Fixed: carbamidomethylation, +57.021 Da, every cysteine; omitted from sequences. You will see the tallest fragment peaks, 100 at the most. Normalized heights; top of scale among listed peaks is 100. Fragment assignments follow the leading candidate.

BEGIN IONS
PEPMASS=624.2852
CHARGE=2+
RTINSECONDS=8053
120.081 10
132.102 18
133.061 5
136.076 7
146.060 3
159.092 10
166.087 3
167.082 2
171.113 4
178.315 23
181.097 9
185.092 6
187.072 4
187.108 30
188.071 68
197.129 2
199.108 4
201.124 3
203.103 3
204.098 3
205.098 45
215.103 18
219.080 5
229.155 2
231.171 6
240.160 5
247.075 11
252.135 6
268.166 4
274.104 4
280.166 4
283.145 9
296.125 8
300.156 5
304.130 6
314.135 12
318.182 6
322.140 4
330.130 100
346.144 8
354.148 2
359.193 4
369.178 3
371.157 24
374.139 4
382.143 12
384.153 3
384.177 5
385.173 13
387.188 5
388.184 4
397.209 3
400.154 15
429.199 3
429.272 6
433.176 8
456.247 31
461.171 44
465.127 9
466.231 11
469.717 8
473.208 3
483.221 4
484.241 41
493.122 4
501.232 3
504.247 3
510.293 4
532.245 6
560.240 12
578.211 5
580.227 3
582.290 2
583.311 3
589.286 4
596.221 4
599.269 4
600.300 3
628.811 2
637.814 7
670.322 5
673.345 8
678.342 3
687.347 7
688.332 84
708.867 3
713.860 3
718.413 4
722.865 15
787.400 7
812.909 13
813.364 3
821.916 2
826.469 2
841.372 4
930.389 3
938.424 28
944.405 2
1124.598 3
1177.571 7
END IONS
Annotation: 330.130 [b3]; 688.332 [y6]; 205.098 [y1]; 461.171 [b4]; 484.241 [int(PSEGL)]; 187.108 [a2]; 371.157 [int(PSEG)]; 215.103 [b2]; 560.240 [b5]; 314.135 [int(PSE)]; 159.092 [immonium W]; 433.176 [a4]; 296.125 [int(PSE-H2O)]; 346.144 [int(VDM)]; 787.400 [y7]; 532.245 [a5]; 318.182 [y2]; 300.156 [int(EGL)]; 387.188 [int(SEGL)]; 670.322 [y6-H2O]; 274.104 [int(SEG)]; 930.389 [b9]; 504.247 [y4]
Putative peptide: DVDMVPSEGLW
Est. probability: 99%
Other contenders: nothing close
PTMs: none; Elemental formula: C55H82N12O19S; Calculated mass: 1246.5540 Da; Intensity explained: 48%; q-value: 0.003; Protein match: Beta-1,4-glucuronyltransferase 1 (B4GAT1, O43505); Position in protein: 227-237; Observed mass: 1246.556 Da

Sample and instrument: Organism(s): Homo sapiens. Proteins were subjected to digestion with chymotrypsin. Fragmentation mode: HCD.